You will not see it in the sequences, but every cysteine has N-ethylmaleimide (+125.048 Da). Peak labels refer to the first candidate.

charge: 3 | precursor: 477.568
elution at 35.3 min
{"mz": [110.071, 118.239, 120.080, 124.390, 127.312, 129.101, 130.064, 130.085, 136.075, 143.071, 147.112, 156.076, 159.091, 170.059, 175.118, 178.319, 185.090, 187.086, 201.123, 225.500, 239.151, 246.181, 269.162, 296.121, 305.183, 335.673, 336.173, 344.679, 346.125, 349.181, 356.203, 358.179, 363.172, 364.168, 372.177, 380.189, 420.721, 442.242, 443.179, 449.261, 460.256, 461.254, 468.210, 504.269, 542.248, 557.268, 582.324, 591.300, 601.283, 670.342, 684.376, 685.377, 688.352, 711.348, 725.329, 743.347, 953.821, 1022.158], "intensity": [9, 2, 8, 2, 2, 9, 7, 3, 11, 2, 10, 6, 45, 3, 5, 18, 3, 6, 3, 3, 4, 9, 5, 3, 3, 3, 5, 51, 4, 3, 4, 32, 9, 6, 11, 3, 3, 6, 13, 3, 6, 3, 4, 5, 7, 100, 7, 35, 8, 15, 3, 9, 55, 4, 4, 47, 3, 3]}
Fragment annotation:
y1 +K	147.112
y2 +V	246.181
y4 +EE	504.269
y5 +S	591.300
y6 +P	688.352
y6^2	344.679
b4	442.242
b5 +D	557.268
b6 +W	743.347
b6^2	372.177
y1-H2O	129.101
y1-NH3	130.085
y6-H2O	670.342
y6-H2O^2	335.673
b2-NH3	239.151
b2-NH3^2	120.080
b6-H2O^2	363.172
int(SEE)	346.125
int(PSEE)	443.179
int(PSEEV)	542.248
immonium W	159.091
Proposed sequence: VRDADWPSEEVK
Estimated probability: 0.99
Other candidates: none found
Modifications: none
Calculated mass: 1429.6838 Da
Backbone bonds with an ion: 7 of 11

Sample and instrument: The study's record names Yarrowia lipolytica and Rhodotorula toruloides. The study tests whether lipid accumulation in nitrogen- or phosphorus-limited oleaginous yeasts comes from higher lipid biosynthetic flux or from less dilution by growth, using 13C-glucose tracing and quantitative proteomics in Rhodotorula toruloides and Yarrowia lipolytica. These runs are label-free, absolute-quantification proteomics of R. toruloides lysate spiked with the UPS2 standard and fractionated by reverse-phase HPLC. Sample details: strain: IFO0880; material: cells; method: label-free data-dependent acquisition, Orbitrap Fusion Lumos. The proteins had been digested by trypsin. Frag. method: HCD.